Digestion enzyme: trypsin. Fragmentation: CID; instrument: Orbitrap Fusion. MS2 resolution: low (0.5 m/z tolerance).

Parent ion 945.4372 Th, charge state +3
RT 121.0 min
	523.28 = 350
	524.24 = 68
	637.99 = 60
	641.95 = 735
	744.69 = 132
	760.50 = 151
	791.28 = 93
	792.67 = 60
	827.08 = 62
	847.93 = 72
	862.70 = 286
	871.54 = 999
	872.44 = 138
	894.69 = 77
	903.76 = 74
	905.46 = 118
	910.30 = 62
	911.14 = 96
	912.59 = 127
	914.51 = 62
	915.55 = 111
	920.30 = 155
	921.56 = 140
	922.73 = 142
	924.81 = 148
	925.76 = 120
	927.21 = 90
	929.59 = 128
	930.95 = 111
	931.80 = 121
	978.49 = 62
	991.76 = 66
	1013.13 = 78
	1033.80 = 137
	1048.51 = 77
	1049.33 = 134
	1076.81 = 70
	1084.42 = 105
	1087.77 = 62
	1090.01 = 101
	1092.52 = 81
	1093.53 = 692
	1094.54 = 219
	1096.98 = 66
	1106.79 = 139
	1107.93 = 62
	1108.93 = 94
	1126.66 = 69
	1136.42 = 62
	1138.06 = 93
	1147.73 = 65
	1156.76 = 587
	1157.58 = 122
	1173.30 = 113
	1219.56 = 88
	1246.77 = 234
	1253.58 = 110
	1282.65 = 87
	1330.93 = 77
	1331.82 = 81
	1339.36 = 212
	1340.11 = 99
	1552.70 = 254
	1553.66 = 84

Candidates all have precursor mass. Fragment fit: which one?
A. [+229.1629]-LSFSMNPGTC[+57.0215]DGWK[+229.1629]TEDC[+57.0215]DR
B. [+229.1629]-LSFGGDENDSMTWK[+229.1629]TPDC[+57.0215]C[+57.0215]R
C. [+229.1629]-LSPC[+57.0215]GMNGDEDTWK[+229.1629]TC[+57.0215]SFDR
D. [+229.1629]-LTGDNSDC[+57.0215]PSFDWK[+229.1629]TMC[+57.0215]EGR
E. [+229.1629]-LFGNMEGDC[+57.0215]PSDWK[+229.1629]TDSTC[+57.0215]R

E. Matching the b and y ions to the spectrum gives 3 for A, 4 for B, 5 for C, 5 for D and 19 for E.

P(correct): 0.99
Explained peaks: 523.28 -> y4, 524.24 -> y4 iso1, 641.95 -> y8++, 791.28 -> y11++, 792.67 -> b5, 871.54 -> y12++, 921.56 -> b6, 978.49 -> b7, 1013.13 -> y15-H2O++, 1048.51 -> b14++, 1087.77 -> y16++, 1090.01 -> b15-H2O++, 1093.53 -> b8, 1094.54 -> b8 iso1, 1147.73 -> b16-H2O++, 1156.76 -> b16++, 1173.30 -> y18++, 1246.77 -> y19++, 1253.58 -> b9, 1282.65 -> y8, 1330.93 -> b19++, 1552.70 -> b12, 1553.66 -> b12 iso1